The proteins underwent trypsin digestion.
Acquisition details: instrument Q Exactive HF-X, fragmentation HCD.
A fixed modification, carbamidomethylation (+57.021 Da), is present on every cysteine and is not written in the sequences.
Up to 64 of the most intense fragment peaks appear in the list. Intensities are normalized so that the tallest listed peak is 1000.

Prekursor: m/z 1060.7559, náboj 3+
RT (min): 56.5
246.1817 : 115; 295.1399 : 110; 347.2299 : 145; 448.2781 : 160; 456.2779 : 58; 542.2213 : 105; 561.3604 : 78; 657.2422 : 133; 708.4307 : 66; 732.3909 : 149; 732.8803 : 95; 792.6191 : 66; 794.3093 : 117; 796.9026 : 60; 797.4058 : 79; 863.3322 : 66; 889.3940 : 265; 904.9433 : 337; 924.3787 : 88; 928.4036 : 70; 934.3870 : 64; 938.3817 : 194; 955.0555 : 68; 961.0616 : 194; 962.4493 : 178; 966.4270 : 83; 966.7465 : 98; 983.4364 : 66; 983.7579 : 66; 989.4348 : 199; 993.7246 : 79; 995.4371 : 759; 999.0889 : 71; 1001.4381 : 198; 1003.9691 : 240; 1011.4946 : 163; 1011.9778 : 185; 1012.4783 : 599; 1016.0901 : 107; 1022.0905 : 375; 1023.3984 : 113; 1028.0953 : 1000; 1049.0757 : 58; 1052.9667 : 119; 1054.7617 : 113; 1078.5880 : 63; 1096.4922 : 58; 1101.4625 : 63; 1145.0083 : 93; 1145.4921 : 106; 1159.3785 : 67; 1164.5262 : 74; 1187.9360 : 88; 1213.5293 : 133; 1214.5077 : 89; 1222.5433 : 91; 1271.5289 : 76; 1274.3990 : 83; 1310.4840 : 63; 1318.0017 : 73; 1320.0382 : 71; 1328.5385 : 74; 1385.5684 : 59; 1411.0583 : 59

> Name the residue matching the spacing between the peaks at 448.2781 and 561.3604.
The gap amounts to 113.0823; the matching residue is leucine or isoleucine (L/I) at residue mass 113.0841.

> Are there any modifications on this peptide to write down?
Yes, this peptide has phosphorylation on S8 and phosphorylation on T10.

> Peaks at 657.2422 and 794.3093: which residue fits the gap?
The peaks are 137.0671 apart, matching histidine (H) with residue mass 137.0589.

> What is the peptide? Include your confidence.
SPQNDDHS[Phospho]DT[Phospho]DSEENRDNQQFLTTVK (confidence 0.98)

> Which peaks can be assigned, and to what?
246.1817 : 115 y2; 295.1399 : 110 b3-H2O; 347.2299 : 145 y3; 448.2781 : 160 y4; 456.2779 : 58 n/a; 542.2213 : 105 b5; 561.3604 : 78 y5; 657.2422 : 133 b6; 708.4307 : 66 y6; 732.3909 : 149 y12++; 732.8803 : 95 n/a; 792.6191 : 66 n/a; 794.3093 : 117 b7; 796.9026 : 60 y13++; 797.4058 : 79 y13++ isotope; 863.3322 : 66 b8-H3PO4; 889.3940 : 265 n/a; 904.9433 : 337 y15++; 924.3787 : 88 n/a; 928.4036 : 70 n/a; 934.3870 : 64 n/a; 938.3817 : 194 n/a; 955.0555 : 68 n/a; 961.0616 : 194 n/a; 962.4493 : 178 y16++; 966.4270 : 83 n/a; 966.7465 : 98 n/a; 983.4364 : 66 n/a; 983.7579 : 66 n/a; 989.4348 : 199 n/a; 993.7246 : 79 n/a; 995.4371 : 759 n/a; 999.0889 : 71 n/a; 1001.4381 : 198 n/a; 1003.9691 : 240 y17-H3PO4++; 1011.4946 : 163 n/a; 1011.9778 : 185 n/a; 1012.4783 : 599 n/a; 1016.0901 : 107 n/a; 1022.0905 : 375 n/a; 1023.3984 : 113 n/a; 1028.0953 : 1000 parent-H3PO4+++; 1049.0757 : 58 n/a; 1052.9667 : 119 y17++; 1054.7617 : 113 parent-H2O+++; 1078.5880 : 63 y9; 1096.4922 : 58 n/a; 1101.4625 : 63 y18-H2O++; 1145.0083 : 93 n/a; 1145.4921 : 106 n/a; 1159.3785 : 67 b10-H3PO4; 1164.5262 : 74 n/a; 1187.9360 : 88 b20-H3PO4++; 1213.5293 : 133 y20-H3PO4++; 1214.5077 : 89 n/a; 1222.5433 : 91 n/a; 1271.5289 : 76 n/a; 1274.3990 : 83 b11-H3PO4; 1310.4840 : 63 n/a; 1318.0017 : 73 b22-H3PO4++; 1320.0382 : 71 n/a; 1328.5385 : 74 y22-H3PO4++; 1385.5684 : 59 y23-H3PO4++; 1411.0583 : 59 n/a

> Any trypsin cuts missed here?
1 in total, after R16.

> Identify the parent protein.
Poly(ADP-ribose) glycohydrolase (PARG, Q86W56), residues 190 to 215.